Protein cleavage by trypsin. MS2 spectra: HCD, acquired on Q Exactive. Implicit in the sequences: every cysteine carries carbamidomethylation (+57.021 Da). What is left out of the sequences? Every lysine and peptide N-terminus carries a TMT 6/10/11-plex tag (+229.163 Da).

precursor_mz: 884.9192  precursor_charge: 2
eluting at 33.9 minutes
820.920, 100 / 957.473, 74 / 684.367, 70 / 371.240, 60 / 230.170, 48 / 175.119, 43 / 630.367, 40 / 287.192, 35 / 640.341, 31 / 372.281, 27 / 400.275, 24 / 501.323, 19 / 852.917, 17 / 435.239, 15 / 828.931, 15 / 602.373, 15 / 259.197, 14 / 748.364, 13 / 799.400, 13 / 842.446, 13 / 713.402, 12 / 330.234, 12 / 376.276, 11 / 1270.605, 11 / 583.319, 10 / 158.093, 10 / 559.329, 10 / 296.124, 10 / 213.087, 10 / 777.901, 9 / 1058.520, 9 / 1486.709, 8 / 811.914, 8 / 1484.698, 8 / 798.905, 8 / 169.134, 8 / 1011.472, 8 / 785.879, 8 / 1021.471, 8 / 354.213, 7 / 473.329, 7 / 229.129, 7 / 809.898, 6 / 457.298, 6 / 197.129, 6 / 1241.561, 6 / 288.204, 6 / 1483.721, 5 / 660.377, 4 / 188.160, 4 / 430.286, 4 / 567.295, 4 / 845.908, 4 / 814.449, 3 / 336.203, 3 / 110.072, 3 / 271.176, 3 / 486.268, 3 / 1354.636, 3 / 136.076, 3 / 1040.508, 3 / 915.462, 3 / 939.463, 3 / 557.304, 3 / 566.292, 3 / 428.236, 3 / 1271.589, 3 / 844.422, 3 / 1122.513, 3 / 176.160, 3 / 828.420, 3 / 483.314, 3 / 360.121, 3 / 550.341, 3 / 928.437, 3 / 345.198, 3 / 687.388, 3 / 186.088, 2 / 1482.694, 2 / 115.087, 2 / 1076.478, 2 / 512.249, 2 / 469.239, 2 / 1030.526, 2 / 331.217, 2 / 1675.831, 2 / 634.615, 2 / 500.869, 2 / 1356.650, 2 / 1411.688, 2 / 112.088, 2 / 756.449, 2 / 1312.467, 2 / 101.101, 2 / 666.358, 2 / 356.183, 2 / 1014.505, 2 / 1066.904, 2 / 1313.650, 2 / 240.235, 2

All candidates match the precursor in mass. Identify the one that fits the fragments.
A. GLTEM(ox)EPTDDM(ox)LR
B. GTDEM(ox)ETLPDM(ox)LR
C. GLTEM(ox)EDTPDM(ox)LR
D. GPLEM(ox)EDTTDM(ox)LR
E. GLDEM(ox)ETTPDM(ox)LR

The answer is C. Matched b and y ions per candidate: 7 for A, 5 for B, 10 for C, 4 for D and 8 for E.

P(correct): 0.99
Ion assignments:
ion	m/z
b7-CH4SO	957.473
y6-CH4SO	684.367
y3-CH4SO	371.240
cleaved tag	230.170
y1	175.119
b4	630.367
b1	287.192
a2	372.281
b2	400.275
b3	501.323
parent-CH4SO++	852.917
y3	435.239
a4	602.373
a1	259.197
y6	748.364
y7-CH4SO	799.400
b6-CH4SO	842.446
b5-CH4SO	713.402
b10-CH4SO	1270.605
y5-CH4SO	583.319
y1-NH3	158.093
b8-CH4SO	1058.520
b7	1021.471
a3	473.329
y2	288.204
y2-NH3	271.176
y4-CH4SO	486.268
b8	1122.513
b3-H2O	483.314
internal-PDM(ox)	360.121
y8-CH4SO	928.437
imm. R-NH3	112.088